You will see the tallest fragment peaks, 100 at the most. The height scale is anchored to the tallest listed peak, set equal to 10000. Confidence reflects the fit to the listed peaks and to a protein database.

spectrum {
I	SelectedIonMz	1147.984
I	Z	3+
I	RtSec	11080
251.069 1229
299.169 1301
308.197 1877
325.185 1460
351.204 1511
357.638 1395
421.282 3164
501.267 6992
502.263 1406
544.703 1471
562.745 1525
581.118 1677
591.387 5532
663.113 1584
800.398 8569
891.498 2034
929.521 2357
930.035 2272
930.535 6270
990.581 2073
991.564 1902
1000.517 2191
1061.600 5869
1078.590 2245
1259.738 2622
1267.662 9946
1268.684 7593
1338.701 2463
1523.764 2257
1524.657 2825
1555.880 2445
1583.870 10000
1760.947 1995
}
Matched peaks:
m/z 308.197: int PPI
m/z 325.185: int PVQ
m/z 421.282: int PPII
m/z 501.267: y4
m/z 800.398: y7
m/z 891.498: b9
m/z 929.521: y18(2+)
m/z 990.581: b10
m/z 1000.517: y9
m/z 1061.600: b11
m/z 1267.662: y12
m/z 1338.701: y13
m/z 1555.880: a16
m/z 1583.870: b16
m/z 1760.947: b18-NH3
Call: EPVRAPAVAVAPTPVQPPIIVAPVATVPAMPQEK via the M+1 peak
Assignment confidence: 90%
Modifications: none | Chemical formula: C158H262N40O43S | Share of listed intensity explained: 58% | Bond coverage: 9 of 33 | Order taken from the database: E1-A9, P12-Q16, P17-V21, P23-A25, T26-V27, P28-M30, P31-K34

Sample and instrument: This one is from Homo sapiens. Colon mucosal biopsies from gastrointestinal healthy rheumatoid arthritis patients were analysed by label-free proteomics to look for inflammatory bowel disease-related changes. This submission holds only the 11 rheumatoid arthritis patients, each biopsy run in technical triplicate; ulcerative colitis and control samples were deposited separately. Sample conditions: material: colon mucosa biopsy; clinical group: rheumatoid arthritis, gastrointestinal healthy; method: label-free LC-MS/MS, Q Exactive Plus, positive DDA. Proteins were proteolysed with trypsin. Peptides were fragmented with HCD.